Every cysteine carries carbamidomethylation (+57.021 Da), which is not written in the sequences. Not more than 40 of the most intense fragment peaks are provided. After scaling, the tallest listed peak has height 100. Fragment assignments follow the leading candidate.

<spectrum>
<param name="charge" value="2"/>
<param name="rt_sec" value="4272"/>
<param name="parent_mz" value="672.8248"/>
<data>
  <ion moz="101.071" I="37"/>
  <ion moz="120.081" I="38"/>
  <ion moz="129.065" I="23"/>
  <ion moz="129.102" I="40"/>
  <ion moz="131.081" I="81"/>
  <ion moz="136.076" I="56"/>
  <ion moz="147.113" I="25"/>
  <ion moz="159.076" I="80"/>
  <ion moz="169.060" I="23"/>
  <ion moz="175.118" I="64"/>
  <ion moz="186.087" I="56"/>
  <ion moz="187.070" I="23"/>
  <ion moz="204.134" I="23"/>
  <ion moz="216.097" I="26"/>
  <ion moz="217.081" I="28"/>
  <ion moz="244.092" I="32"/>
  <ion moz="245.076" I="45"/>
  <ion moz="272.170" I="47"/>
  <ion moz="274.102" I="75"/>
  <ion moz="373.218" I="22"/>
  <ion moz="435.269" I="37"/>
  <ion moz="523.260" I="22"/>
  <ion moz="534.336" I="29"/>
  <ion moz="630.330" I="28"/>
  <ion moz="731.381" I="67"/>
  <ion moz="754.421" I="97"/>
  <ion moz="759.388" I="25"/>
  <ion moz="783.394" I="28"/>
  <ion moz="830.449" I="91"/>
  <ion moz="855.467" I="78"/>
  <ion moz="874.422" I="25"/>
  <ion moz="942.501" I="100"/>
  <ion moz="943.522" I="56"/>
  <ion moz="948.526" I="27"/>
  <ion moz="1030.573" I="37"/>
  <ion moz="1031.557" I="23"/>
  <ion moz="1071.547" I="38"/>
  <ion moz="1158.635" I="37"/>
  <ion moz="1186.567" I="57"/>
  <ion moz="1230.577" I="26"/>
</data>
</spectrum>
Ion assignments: {"y1": 175.12, "y3": 435.27, "y4": 534.34, "y6": 754.42, "y7": 855.47, "y8": 942.50, "y9": 1071.55, "y10": 1186.57, "b2": 159.08, "b3": 274.10, "a2": 131.08, "internal AD": 187.07, "internal ES": 217.08, "internal DE": 245.08, "immonium F": 120.08, "immonium Y": 136.08}
Candidate: SADESTGYVFLR [99%]
Mods: none
Formula: C59H89N15O21
Calculated monoisotopic mass: 1343.6357 Da
Error: -0.5 ppm
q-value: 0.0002
Neutral mass: 1343.635 Da
Order taken from the database: S1-A2, G7-Y8, F10-L11

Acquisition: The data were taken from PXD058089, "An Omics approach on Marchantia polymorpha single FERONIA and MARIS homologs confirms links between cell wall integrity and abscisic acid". The sample is from Marchantia polymorpha. Thalli with rhizoids ground, urea/DTT extraction, chloroform-methanol precipitation, trypsin digest; pooled library SCX StageTip fractionation; EASY-nLC 1200 C18 nanoLC, Q Exactive Plus, data-dependent Top15 HCD. Sample details: run type: fraction series; material: thallus with rhizoids; pooled conditions: Tak-1, Tak-2, Mpfer-1, Mpmri-1; extract: strong cation exchange fractionation; fraction: SCX fraction 6. Proteolysis: trypsin. The spectra come from Q Exactive Plus, and fragmentation was by HCD.